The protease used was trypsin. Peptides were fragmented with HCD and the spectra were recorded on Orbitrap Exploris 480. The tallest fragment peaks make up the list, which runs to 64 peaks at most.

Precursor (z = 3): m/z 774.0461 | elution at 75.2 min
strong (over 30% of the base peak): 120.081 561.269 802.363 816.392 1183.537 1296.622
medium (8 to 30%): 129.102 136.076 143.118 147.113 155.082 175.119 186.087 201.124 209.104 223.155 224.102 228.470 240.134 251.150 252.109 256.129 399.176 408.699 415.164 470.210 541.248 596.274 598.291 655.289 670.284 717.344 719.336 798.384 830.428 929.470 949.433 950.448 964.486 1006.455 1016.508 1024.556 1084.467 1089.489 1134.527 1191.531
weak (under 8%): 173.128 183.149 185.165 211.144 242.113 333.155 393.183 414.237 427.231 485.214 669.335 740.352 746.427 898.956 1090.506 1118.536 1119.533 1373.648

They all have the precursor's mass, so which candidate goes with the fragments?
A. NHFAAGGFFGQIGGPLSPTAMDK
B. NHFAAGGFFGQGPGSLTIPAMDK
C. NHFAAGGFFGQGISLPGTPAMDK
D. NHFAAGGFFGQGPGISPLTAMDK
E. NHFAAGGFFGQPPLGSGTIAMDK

Pick C, NHFAAGGFFGQGISLPGTPAMDK. The b and y ions that match come to 13 for A, 15 for B, 20 for C, 14 for D and 12 for E.

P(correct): 0.99
What each peak is: y1 at 147.113 | y3 at 393.183 | y5 at 561.269 | y7 at 719.336 | y8 at 816.392 | y8^2 at 408.699 | y9 at 929.470 | y10 at 1016.508 | b2 at 252.109 | b3 at 399.176 | b4 at 470.210 | b5 at 541.248 | b7 at 655.289 | b8 at 802.363 | b9 at 949.433 | b10 at 1006.455 | b11 at 1134.527 | b12 at 1191.531 | b12^2 at 596.274 | b20^2 at 964.486 | y1-H2O at 129.102 | y4-NH3^2 at 224.102 | y8-H2O at 798.384 | b14-H2O at 1373.648 | int. PG at 155.082 | int. IS-CO at 173.128 | int. LP-CO at 183.149 | int. GQ at 186.087 | int. IS at 201.124 | int. LP at 211.144 | int. PGT at 256.129 | int. FGQ at 333.155 | int. PAMD at 415.164 | imm F at 120.081